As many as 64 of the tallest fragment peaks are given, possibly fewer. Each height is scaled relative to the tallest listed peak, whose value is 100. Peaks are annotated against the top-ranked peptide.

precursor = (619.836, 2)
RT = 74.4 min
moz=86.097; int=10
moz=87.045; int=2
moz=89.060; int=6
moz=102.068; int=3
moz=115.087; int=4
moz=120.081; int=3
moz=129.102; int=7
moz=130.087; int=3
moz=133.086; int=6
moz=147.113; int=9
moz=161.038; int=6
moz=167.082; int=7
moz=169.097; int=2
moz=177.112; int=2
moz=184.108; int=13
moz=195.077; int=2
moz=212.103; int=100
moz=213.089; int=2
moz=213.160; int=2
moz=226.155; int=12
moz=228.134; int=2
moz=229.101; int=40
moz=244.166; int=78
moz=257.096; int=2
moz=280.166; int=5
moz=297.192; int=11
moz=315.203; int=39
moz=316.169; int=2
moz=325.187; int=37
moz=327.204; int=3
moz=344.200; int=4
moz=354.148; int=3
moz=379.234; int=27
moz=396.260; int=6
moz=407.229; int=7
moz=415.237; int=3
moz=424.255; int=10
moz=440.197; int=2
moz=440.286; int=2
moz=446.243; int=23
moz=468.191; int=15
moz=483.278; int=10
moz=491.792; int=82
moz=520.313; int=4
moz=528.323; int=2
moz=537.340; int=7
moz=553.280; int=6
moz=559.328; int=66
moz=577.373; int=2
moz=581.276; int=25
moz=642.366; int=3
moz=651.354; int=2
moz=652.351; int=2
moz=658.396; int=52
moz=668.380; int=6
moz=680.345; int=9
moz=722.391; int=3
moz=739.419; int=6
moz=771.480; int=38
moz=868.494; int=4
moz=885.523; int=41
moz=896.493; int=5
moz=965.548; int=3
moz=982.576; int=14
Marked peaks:
y(1): 147.11
y(2): 244.17
y(3): 315.20
y(4): 446.24
y(5): 559.33
y(5)++: 280.17
y(6): 658.40
y(7): 771.48
y(8): 885.52
y(9): 982.58
y(9)++: 491.79
b(2): 257.10
b(3): 354.15
b(4): 468.19
b(5): 581.28
b(6): 680.35
y(1)-H2O: 129.10
y(1)-NH3: 130.09
y(2)-H2O: 226.16
y(3)-H2O: 297.19
y(8)-NH3: 868.49
y(9)-NH3: 965.55
y(9)-NH3++: 483.28
a(2): 229.10
a(4): 440.20
a(5): 553.28
a(6): 652.35
int AP: 169.10
int PN-CO: 184.11
int PN: 212.10
int LV: 213.16
int NL: 228.13
int LMA: 316.17
int IPN: 325.19
int NLV: 327.20
int VLM: 344.20
int VLMA: 415.24
int PNLV: 424.26
int NLVL: 440.29
int PNLVL: 537.34
int PNLVLM: 668.38
imm L/I: 86.10
ID: C(pyrocam)IPNLVLMAPK 0.75; alternatively something unlisted 0.25

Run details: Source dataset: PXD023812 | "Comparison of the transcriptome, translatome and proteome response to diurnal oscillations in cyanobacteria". The sample originates from Synechocystis sp. PCC 6803 substr. GT-I. Sample conditions: strain: PCC 6803 substrain GT-I; material: cells; medium: BG-11; setting: turbidostat photobioreactor, artificial day-night light regime, 7% CO2. The protease here was trypsin. How were the spectra acquired? On Q Exactive HF, using HCD.